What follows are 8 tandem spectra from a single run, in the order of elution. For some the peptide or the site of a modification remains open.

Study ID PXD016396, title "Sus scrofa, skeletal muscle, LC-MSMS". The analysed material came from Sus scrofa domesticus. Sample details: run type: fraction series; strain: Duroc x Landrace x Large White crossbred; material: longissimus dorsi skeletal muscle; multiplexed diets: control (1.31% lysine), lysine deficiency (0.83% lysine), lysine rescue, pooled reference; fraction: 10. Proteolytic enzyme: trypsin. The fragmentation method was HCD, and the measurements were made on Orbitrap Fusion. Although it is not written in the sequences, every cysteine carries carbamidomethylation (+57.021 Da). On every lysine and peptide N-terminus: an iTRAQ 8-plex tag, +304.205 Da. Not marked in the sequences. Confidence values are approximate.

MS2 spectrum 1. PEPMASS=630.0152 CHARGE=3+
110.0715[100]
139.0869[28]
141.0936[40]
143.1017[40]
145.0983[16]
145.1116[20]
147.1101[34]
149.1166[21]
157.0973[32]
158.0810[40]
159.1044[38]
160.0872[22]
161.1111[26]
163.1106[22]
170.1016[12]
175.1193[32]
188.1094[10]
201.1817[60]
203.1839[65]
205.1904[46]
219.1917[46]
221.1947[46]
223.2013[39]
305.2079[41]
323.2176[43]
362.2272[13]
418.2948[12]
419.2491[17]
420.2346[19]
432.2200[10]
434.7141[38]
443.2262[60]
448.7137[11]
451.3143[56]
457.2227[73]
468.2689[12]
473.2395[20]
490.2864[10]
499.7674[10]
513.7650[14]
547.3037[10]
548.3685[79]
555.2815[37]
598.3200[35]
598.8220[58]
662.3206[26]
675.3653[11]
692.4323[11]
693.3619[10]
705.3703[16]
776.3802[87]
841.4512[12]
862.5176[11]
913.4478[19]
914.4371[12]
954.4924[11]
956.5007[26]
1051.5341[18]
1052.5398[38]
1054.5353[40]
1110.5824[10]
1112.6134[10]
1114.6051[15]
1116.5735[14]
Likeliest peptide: NQNN[+0.9840]HLTVNPK, probability 0.60; NQN[+0.9840]NHLTVNPK, probability 0.35
Measured neutral mass: 1887.024 Da
Peaks accounted for under the best match:
| m/z | ion |
|---|---|
| 451.31 | y(1)+ |
| 548.37 | y(2)+ |
| 862.52 | y(5)+ |
| 419.25 | b(1)+ |
| 547.30 | b(2)+ |
| 776.38 | b(4)+ |
| 913.45 | b(5)+ |
| 457.22 | b(5)++ |
| 513.77 | b(6)++ |
| 448.71 | b(5)-NH3++ |
| 555.28 | b(7)-H2O++ |
| 662.32 | b(9)-NH3++ |
| 110.07 | immonium H |

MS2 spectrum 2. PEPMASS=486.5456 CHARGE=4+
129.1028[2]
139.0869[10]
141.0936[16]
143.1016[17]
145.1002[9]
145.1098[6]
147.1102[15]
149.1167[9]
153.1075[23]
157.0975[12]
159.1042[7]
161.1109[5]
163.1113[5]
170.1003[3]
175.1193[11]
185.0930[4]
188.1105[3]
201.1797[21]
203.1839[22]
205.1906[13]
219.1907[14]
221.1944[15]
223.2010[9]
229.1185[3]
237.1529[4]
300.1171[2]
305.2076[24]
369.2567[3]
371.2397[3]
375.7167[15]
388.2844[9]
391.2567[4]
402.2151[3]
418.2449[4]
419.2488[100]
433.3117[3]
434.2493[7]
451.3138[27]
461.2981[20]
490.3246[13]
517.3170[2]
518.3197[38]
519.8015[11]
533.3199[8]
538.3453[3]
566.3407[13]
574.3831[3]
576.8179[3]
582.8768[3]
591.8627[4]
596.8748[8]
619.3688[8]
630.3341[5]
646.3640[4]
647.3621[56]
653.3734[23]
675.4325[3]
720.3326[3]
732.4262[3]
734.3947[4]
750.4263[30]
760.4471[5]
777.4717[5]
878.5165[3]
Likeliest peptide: NVEIKPSDK at M+1, probability 0.99
Measured neutral mass: 1942.153 Da (M+1 peak)
Peaks accounted for:
| m/z | ion |
|---|---|
| 451.31 | y(1)+ |
| 566.34 | y(2)+ |
| 653.37 | y(3)+ |
| 750.43 | y(4)+ |
| 375.72 | y(4)++ |
| 591.86 | y(5)++ |
| 419.25 | b(1)+ |
| 518.32 | b(2)+ |
| 647.36 | b(3)+ |
| 760.45 | b(4)+ |
| 596.87 | b(5)++ |
| 630.33 | b(3)-NH3+ |
| 391.26 | a(1)+ |
| 490.32 | a(2)+ |
| 619.37 | a(3)+ |
| 229.12 | int. VE |
| 300.12 | int. PSD |
| 675.43 | int. EIK |
| 305.21 | whole tag |

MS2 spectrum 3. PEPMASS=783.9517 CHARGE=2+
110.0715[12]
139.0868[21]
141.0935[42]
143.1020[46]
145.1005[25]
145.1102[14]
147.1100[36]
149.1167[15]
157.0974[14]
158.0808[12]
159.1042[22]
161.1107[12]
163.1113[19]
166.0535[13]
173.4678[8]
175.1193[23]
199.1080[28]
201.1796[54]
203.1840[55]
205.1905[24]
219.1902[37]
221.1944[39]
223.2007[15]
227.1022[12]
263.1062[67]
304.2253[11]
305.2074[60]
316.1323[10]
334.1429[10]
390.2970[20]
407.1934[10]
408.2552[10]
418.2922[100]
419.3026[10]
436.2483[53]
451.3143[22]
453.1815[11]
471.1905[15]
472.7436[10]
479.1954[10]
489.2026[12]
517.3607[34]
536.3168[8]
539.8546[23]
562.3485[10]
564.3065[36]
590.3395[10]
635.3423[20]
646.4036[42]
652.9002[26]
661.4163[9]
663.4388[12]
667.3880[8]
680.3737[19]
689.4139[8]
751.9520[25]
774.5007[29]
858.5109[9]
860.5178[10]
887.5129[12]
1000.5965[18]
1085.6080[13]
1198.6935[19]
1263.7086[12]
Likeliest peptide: IVEKPEPM[+15.9949], probability 0.90; IVEKPEP[+15.9949]M, probability 0.10
Measured neutral mass: 1565.889 Da; Peptide ends: one end was not made by the enzyme
Peaks accounted for under the best match:
| m/z | ion |
|---|---|
| 166.05 | y(1)+ |
| 263.11 | y(2)+ |
| 489.20 | y(4)+ |
| 418.29 | b(1)+ |
| 517.36 | b(2)+ |
| 646.40 | b(3)+ |
| 539.85 | b(4)++ |
| 652.90 | b(6)++ |
| 199.11 | y(2)-CH4SO+ |
| 471.19 | y(4)-H2O+ |
| 1085.61 | y(7)-CH4SO+ |
| 390.30 | a(1)+ |
| 751.95 | precursor-CH4SO++ |
| 661.42 | int. VEK |

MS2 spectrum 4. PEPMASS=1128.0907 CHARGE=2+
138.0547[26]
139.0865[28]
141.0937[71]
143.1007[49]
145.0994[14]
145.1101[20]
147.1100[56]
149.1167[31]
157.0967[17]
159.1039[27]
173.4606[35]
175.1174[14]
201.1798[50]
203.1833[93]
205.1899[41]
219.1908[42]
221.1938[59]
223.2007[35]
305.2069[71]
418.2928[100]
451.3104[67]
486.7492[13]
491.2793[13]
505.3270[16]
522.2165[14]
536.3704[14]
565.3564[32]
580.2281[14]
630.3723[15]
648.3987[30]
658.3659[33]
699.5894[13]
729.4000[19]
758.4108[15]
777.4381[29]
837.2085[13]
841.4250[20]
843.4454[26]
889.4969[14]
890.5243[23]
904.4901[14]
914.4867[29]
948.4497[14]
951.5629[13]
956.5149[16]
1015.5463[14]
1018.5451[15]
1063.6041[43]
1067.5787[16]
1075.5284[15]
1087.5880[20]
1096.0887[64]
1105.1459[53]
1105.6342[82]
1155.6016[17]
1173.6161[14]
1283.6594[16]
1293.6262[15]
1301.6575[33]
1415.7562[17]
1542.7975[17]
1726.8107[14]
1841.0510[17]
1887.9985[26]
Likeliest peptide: LE[-18.0106]EAGGATSAQIEM[+15.9949]NK, probability 0.45; LEE[-18.0106]AGGATSAQIEM[+15.9949]NK, probability 0.45
Measured neutral mass: 2254.167 Da
Peaks accounted for under the best match:
| m/z | ion |
|---|---|
| 451.31 | y(1)+ |
| 565.36 | y(2)+ |
| 841.43 | y(4)+ |
| 1726.81 | y(14)+ |
| 418.29 | b(1)+ |
| 658.37 | b(3)+ |
| 729.40 | b(4)+ |
| 843.45 | b(6)+ |
| 914.49 | b(7)+ |
| 1015.55 | b(8)+ |
| 1173.62 | b(10)+ |
| 1301.66 | b(11)+ |
| 777.44 | y(4)-CH4SO+ |
| 1155.60 | b(10)-H2O+ |
| 1283.66 | b(11)-H2O+ |
| 630.37 | a(3)+ |
| 1096.09 | precursor-CH4SO++ |

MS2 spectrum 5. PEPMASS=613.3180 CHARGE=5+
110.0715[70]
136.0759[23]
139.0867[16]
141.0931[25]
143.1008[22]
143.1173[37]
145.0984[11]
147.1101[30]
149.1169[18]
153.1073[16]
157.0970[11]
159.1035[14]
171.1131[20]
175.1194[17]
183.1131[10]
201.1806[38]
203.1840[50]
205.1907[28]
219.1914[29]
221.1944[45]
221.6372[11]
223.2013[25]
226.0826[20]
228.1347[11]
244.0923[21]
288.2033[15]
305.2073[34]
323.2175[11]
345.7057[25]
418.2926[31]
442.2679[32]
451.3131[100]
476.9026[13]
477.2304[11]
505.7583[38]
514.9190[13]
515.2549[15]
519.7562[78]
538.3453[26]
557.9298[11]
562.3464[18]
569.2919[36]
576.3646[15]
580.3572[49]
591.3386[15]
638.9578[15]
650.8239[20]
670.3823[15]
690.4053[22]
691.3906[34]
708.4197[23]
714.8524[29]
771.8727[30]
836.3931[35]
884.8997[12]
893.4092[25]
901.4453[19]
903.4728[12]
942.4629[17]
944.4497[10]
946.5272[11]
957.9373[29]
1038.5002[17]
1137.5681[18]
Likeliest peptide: HIDCAHVYQNENEVGLGLQEK at M+1, probability 0.99
Measured neutral mass: 3061.554 Da (M+1 peak)
Peaks accounted for:
| m/z | ion |
|---|---|
| 451.31 | y(1)+ |
| 580.36 | y(2)+ |
| 708.42 | y(3)+ |
| 442.27 | b(1)+ |
| 221.64 | b(1)++ |
| 670.38 | b(3)+ |
| 901.45 | b(5)+ |
| 1038.50 | b(6)+ |
| 519.76 | b(6)++ |
| 1137.57 | b(7)+ |
| 569.29 | b(7)++ |
| 650.82 | b(8)++ |
| 714.85 | b(9)++ |
| 476.90 | b(9)+++ |
| 771.87 | b(10)++ |
| 514.92 | b(10)+++ |
| 836.39 | b(11)++ |
| 557.93 | b(11)+++ |
| 893.41 | b(12)++ |
| 957.94 | b(13)++ |
| 638.96 | b(13)+++ |
| 562.35 | y(2)-H2O+ |
| 690.41 | y(3)-H2O+ |
| 691.39 | y(3)-NH3+ |
| 345.71 | y(3)-H2O++ |
| 884.90 | b(12)-NH3++ |
| 143.12 | int. GL-CO |
| 157.10 | int. VG |
| 171.11 | int. GL |
| 226.08 | int. NE-H2O |
| 228.13 | int. GLG |
| 244.09 | int. NE |
| 110.07 | immonium H |
| 136.08 | immonium Y |
| 515.25 | b(10)+++ isotope |

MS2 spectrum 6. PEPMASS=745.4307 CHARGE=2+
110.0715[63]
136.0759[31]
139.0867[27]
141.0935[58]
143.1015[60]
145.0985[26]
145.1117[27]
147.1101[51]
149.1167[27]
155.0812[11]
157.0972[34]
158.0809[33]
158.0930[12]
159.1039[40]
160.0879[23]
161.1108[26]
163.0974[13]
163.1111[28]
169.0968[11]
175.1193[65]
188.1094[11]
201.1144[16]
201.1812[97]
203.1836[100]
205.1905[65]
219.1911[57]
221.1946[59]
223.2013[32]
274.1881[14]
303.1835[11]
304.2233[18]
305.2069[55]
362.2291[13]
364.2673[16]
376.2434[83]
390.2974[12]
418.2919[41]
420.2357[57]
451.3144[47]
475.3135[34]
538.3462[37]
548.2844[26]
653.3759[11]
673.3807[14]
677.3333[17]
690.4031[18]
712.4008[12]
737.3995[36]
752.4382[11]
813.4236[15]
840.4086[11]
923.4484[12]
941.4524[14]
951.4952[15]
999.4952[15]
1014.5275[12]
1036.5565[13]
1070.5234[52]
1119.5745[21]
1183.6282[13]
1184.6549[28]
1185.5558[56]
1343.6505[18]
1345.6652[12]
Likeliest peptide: AVFDVDSK at M+1, probability 0.85
Measured neutral mass: 1488.847 Da (M+1 peak)
Peaks accounted for:
| m/z | ion |
|---|---|
| 451.31 | y(1)+ |
| 538.35 | y(2)+ |
| 653.38 | y(3)+ |
| 752.44 | y(4)+ |
| 1014.53 | y(6)+ |
| 376.24 | b(1)+ |
| 475.31 | b(2)+ |
| 737.40 | b(4)+ |
| 951.50 | b(6)+ |
| 305.21 | whole tag |

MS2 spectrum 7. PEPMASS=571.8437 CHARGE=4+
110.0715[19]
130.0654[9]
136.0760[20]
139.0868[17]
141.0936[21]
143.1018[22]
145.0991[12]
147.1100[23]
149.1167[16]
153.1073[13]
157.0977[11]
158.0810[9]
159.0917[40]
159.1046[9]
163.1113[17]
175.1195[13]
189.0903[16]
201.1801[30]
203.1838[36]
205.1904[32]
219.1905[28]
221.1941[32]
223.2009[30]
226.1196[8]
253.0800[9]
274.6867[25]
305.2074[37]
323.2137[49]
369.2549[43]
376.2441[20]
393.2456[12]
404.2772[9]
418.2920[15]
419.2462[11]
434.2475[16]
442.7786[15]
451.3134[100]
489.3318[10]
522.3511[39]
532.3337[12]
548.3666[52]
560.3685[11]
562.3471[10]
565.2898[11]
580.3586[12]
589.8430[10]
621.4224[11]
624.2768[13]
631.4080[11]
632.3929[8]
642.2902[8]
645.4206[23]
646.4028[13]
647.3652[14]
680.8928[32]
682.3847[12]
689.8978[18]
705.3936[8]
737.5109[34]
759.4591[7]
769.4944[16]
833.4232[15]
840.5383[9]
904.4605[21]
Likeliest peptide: KPPCSLSLFPPK at M+1, probability 0.99
Measured neutral mass: 2283.346 Da (M+1 peak)
Peaks accounted for:
| m/z | ion |
|---|---|
| 451.31 | y(1)+ |
| 548.37 | y(2)+ |
| 274.69 | y(2)++ |
| 645.42 | y(3)+ |
| 323.21 | y(3)++ |
| 737.51 | b(1)+ |
| 369.25 | b(1)++ |
| 589.84 | b(5)++ |
| 689.90 | b(7)++ |
| 680.89 | b(7)-H2O++ |
| 642.29 | int. PPCSLS |

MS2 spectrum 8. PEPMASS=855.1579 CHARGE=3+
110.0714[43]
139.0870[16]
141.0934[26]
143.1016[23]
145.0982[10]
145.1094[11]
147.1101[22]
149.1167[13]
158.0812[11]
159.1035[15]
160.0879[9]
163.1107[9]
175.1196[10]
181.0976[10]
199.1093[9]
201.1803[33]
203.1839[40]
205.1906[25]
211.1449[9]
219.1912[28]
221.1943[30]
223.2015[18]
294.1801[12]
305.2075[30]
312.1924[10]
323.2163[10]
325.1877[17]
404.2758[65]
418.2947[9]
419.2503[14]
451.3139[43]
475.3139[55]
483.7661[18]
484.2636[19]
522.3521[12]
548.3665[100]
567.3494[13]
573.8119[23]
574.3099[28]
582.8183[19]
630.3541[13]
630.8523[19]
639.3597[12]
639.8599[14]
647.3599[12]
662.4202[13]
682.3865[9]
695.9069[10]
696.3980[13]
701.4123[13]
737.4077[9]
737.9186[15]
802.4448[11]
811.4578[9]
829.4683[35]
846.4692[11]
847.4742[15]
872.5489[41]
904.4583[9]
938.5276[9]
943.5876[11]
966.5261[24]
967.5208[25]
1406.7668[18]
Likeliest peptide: VAPEEHPVLLTEAPLNPK at M+1, probability 0.90
Measured neutral mass: 2562.452 Da (M+1 peak)
Peaks accounted for:
| m/z | ion |
|---|---|
| 451.31 | y(1)+ |
| 548.37 | y(2)+ |
| 662.42 | y(3)+ |
| 872.55 | y(5)+ |
| 943.59 | y(6)+ |
| 404.28 | b(1)+ |
| 475.31 | b(2)+ |
| 701.41 | b(4)+ |
| 967.52 | b(6)+ |
| 484.26 | b(6)++ |
| 325.19 | int. PLN |
| 110.07 | immonium H |